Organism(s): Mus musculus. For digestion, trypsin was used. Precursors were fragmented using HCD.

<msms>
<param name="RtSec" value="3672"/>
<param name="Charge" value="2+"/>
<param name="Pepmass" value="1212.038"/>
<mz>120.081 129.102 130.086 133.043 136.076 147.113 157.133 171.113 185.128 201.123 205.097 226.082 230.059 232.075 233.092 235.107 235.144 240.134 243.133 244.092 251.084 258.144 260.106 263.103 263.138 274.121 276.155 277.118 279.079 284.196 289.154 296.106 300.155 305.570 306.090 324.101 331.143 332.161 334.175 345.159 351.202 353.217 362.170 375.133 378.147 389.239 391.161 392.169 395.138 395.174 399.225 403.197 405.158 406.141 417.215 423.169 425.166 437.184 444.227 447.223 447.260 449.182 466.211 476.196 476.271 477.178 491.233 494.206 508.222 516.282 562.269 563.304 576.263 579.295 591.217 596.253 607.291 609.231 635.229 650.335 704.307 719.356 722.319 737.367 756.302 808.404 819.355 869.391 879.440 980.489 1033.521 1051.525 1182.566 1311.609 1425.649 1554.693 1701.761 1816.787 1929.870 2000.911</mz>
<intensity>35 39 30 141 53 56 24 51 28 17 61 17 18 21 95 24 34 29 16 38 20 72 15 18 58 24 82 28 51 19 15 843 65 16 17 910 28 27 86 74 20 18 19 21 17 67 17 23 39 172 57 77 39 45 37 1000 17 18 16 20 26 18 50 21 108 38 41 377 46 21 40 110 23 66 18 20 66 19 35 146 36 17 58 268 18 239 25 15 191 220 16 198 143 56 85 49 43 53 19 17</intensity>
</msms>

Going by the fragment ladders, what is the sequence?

The precursor ion (m/z 1212.038, charge 2+) has a neutral mass of 2422.061 Da.

For the y series, read from the C-terminus and start from water plus a proton (19.018):
y1 147.113: +128.095 = K
y2 276.155: +129.042 = E
y3 389.239: +113.084 = L/I
y4 476.271: +87.032 = S
y5 563.304: +87.033 = S
y6 650.335: +87.031 = S
y7 737.367: +87.032 = S
y8 808.404: +71.037 = A
y9 879.440: +71.036 = A
y10 980.489: +101.049 = T
y11 1051.525: +71.036 = A
y12 1182.566: +131.041 = M
y13 1311.609: +129.043 = E
y14 1425.649: +114.040 = N
y15 1554.693: +129.044 = E
y16 1701.761: +147.068 = F
y17 1816.787: +115.026 = D
y18 1929.870: +113.083 = L/I
y19 2000.911: +71.041 = A
Between the last y ion and the whole peptide (MH+): 422.16 = an unassigned stretch

We read the b series from the N-terminus, starting from a proton (1.007):
b2 324.101: +323.094 = possibly C(+57.02) + Y
b3 423.169: +99.068 = V
b4 494.206: +71.037 = A
b5 607.291: +113.085 = L/I
b6 722.319: +115.028 = D
b7 869.391: +147.072 = F

Putting the steps together: [gap 323.094]VALDFENEMATAASSSSLEK. This is not a full sequence. Each L may be isoleucine.

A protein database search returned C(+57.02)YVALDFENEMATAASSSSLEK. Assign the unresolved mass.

C(+57.02)Y weighs 323.094, for the gap of 323.094.
Whole peptide: calculated 2422.067 Da, measured 2422.061.

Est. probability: 99%
Annotated peaks: b3+ = 423.169 | b2+ = 324.101 | a2+ = 296.106 | b4+ = 494.206 | y7+ = 737.367 | y8+ = 808.404 | y10+ = 980.489 | y11+ = 1051.525 | y9+ = 879.440 | a3+ = 395.174 | y6+ = 650.335 | y12+ = 1182.566 | a1+ = 133.043 | y5+ = 563.304 | y4+ = 476.271 | internal-YVA = 334.175 | y14+ = 1425.649 | y2+ = 276.155 | y2-H2O+ = 258.144 | y3+ = 389.239 | b5+ = 607.291 | a5+ = 579.295 | internal-ALD = 300.155 | internal-YV = 263.138 | b6+ = 722.319 | internal-VALD = 399.225 | y1+ = 147.113 | y13+ = 1311.609 | immonium Y = 136.076 | y17+ = 1816.787 | internal-VA = 171.113 | a4+ = 466.211 | y15+ = 1554.693 | y16+ = 1701.761 | b3-H2O+ = 405.158 | y1-H2O+ = 129.102 | internal-EN = 244.092 | b6-H2O+ = 704.307 | immonium F = 120.081 | internal-YV-CO = 235.144 | y1-NH3+ = 130.086 | internal-FE = 277.118 | internal-AL = 185.128 | internal-YVAL = 447.260 | internal-DF-CO = 235.107 | internal-AL-CO = 157.133 | b4-H2O+ = 476.196 | internal-NEM = 375.133 | internal-ALDF = 447.223 | y18+ = 1929.870 | internal-VAL = 284.196 | internal-DF = 263.103 | b2-H2O+ = 306.090 | internal-EN-H2O = 226.082 | y19+ = 2000.911 | y7-H2O+ = 719.356 | internal-FEN = 391.161 | internal-SL = 201.123 | internal-LE = 243.133 | y11-H2O+ = 1033.521 | b7+ = 869.391